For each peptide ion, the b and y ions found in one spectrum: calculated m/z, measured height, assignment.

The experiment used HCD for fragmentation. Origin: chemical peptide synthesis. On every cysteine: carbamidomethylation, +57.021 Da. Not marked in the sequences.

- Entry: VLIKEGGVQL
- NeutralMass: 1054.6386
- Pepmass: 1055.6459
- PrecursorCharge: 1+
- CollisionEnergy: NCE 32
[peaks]
213.160 (999) = b2,
260.160 (176) = y2,
326.244 (274) = b3,
454.339 (230) = b4,
583.381 (999) = b5,
602.314 (121) = y6,
640.403 (296) = b6,
697.424 (417) = b7,
730.409 (933) = y7,
796.493 (768) = b8,
843.493 (450) = y8,
956.578 (110) = y9
END

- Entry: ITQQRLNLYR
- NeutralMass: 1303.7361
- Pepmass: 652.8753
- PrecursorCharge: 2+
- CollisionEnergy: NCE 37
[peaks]
175.119 (999) = y1,
215.139 (147) = b2,
338.182 (206) = y2,
417.751 (29) = y6++,
427.746 (88) = b7++,
451.266 (147) = y3,
481.780 (59) = y7++,
484.288 (29) = b8++,
545.809 (88) = y8++,
565.309 (294) = y4,
596.333 (147) = y9++,
627.357 (147) = b5,
678.393 (411) = y5,
740.441 (59) = b6,
854.484 (294) = b7,
967.568 (176) = b8,
1130.632 (206) = b9
END

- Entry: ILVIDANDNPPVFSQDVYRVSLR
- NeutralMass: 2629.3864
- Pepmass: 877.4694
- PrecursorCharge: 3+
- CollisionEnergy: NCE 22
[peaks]
175.119 (20) = y1,
227.175 (509) = b2,
326.244 (500) = b3,
439.328 (140) = b4,
504.285 (20) = y8++,
554.355 (120) = b5,
611.831 (40) = y10++,
625.392 (90) = b6,
685.365 (50) = y11++,
739.435 (30) = b7,
783.425 (70) = y13++,
831.952 (689) = y14++,
854.462 (80) = b8,
888.973 (350) = y15++,
946.487 (220) = y16++,
968.505 (90) = b9,
1003.508 (460) = y17++,
1039.027 (430) = y18++,
1096.540 (999) = y19++,
1153.082 (689) = y20++,
1202.616 (390) = y21++,
1259.158 (20) = y22++
END

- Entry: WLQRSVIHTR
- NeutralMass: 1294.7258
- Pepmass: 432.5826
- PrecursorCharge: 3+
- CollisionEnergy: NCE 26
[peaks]
175.119 (50) = y1,
207.116 (80) = y3++,
263.658 (50) = y4++,
276.167 (50) = y2,
300.171 (30) = b2,
336.185 (20) = b5++,
385.719 (30) = b6++,
413.226 (230) = y3,
434.759 (30) = y7++,
498.789 (669) = y8++,
526.310 (160) = y4,
555.331 (999) = y9++,
671.362 (20) = b5,
712.410 (20) = y6,
770.431 (90) = b6,
883.515 (30) = b7
END

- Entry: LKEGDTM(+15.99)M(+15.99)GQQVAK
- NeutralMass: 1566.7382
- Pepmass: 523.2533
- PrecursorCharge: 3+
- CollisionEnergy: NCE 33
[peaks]
147.113 (460) = y1,
218.150 (739) = y2,
242.186 (320) = b2,
317.218 (250) = y3,
322.666 (30) = b6++,
371.229 (110) = b3,
389.200 (130) = y7++,
396.184 (160) = b7++,
428.250 (160) = b4,
445.277 (260) = y4,
462.717 (160) = y8++,
469.702 (20) = b8++,
498.212 (20) = b9++,
513.241 (130) = y9++,
543.277 (150) = b5,
562.242 (70) = b10++,
570.755 (80) = y10++,
573.336 (160) = y5,
599.266 (10) = y11++,
630.357 (999) = y6,
644.325 (230) = b6,
727.834 (220) = y13++,
777.392 (609) = y7,
791.360 (150) = b7,
924.428 (30) = y8,
938.396 (20) = b8,
995.417 (20) = b9,
1025.475 (10) = y9,
1123.476 (30) = b10,
1251.534 (10) = b11
END

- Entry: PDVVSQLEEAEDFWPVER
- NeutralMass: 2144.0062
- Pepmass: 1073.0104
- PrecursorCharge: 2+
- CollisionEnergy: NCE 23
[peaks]
175.119 (120) = y1,
304.162 (40) = y2,
312.155 (60) = b3,
411.224 (130) = b4,
498.256 (40) = b5,
500.283 (999) = y4,
686.362 (240) = y5,
739.398 (150) = b7,
833.430 (120) = y6,
868.441 (140) = b8,
948.457 (160) = y7,
997.484 (150) = b9,
1068.521 (100) = b10,
1077.500 (140) = y8,
1148.537 (140) = y9,
1197.563 (60) = b11,
1277.580 (150) = y10,
1312.590 (40) = b12,
1406.622 (190) = y11,
1519.706 (60) = y12,
1645.738 (180) = b14
END

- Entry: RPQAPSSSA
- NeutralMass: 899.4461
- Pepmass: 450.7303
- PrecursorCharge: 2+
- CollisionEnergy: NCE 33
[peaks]
177.087 (689) = y2,
254.161 (260) = b2,
275.658 (110) = b5++,
382.220 (190) = b3,
448.204 (100) = y5,
453.257 (999) = b4,
637.342 (599) = b6,
724.374 (739) = b7,
811.406 (270) = b8
END

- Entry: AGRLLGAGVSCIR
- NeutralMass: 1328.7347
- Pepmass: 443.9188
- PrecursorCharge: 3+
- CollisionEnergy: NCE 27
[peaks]
129.066 (20) = b2,
175.119 (50) = y1,
268.136 (70) = y4++,
285.167 (20) = b3,
288.203 (70) = y2,
317.671 (20) = y5++,
320.200 (20) = b7++,
348.711 (40) = b8++,
398.251 (20) = b4,
441.761 (10) = b10++,
448.234 (130) = y3,
511.335 (50) = b5,
535.266 (999) = y4,
568.357 (140) = b6,
629.856 (20) = y12++,
634.334 (80) = y5,
639.394 (140) = b7,
691.356 (220) = y6,
696.415 (599) = b8,
762.393 (20) = y7,
795.484 (50) = b9,
819.414 (40) = y8
END

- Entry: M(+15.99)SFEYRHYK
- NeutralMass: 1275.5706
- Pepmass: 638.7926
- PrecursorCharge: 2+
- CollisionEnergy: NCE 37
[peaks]
147.113 (669) = y1,
235.075 (539) = b2,
310.176 (519) = y2,
382.143 (210) = b3,
447.235 (260) = y3,
484.208 (110) = b7++,
521.759 (280) = y7++,
565.275 (270) = y8++,
603.336 (250) = y4,
766.399 (999) = y5,
830.350 (330) = b6,
895.442 (699) = y6,
967.409 (210) = b7,
1042.510 (769) = y7,
1129.542 (410) = y8
END

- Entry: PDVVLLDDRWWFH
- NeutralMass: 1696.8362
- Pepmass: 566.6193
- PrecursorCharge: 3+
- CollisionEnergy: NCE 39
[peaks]
156.077 (999) = y1,
213.087 (639) = b2,
303.145 (150) = y2,
312.155 (250) = b3,
411.224 (60) = b4,
416.206 (20) = y5++,
473.720 (70) = y6++,
489.224 (20) = y3,
524.308 (20) = b5,
587.775 (30) = y8++,
644.317 (70) = y9++,
675.304 (20) = y4,
693.851 (20) = y10++,
831.405 (60) = y5,
946.432 (90) = y6,
1023.547 (20) = b9,
1061.459 (100) = y7,
1174.543 (120) = y8,
1287.627 (100) = y9,
1386.695 (30) = y10
END